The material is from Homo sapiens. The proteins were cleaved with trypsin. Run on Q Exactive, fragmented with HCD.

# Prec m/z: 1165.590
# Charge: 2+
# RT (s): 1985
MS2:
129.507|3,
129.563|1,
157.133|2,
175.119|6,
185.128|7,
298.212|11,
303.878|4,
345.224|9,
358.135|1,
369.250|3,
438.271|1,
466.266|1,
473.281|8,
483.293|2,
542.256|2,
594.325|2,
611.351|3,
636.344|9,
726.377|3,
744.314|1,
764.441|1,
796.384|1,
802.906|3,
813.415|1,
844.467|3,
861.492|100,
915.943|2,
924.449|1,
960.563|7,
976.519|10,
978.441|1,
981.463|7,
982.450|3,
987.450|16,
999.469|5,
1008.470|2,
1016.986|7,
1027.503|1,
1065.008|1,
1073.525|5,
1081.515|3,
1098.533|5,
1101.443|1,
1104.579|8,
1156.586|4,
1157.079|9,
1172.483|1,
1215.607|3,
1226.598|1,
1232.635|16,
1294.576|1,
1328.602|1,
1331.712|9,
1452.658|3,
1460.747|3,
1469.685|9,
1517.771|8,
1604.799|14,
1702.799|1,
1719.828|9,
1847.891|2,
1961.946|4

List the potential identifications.
ALLANQDSGEVQQDPKYQGLR
Certainty: 0.99
Other contenders: -

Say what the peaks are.
a2 157.133 | y1 175.119 | b2 185.128 | b3 298.212 | y3 345.224 | int(NQD) 358.135 | b4 369.250 | b5-NH3 466.266 | y4 473.281 | b5 483.293 | b6-NH3 594.325 | b6 611.351 | y5 636.344 | b7 726.377 | y6 764.441 | b8-NH3 796.384 | y14^2+ 802.906 | b8 813.415 | y7-NH3 844.467 | y7 861.492 | y16-NH3^2+ 915.943 | y16^2+ 924.449 | y8 976.519 | y17^2+ 981.463 | b10-NH3 982.450 | b10 999.469 | y18-NH3^2+ 1008.470 | y18^2+ 1016.986 | y19-NH3^2+ 1065.008 | y19^2+ 1073.525 | b11-NH3 1081.515 | b11 1098.533 | y9 1104.579 | p-H2O^2+ 1156.586 | p-NH3^2+ 1157.079 | y10-NH3 1215.607 | b12 1226.598 | y10 1232.635 | y11 1331.712 | b14-NH3 1452.658 | y12 1460.747 | b14 1469.685 | y13 1517.771 | y14 1604.799 | y15-NH3 1702.799 | y15 1719.828 | y16 1847.891 | y17 1961.946

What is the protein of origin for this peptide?
Serine--tRNA ligase, mitochondrial (SARS2, Q9NP81), residues 119 to 139.

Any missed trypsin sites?
Yes, 1: after K16.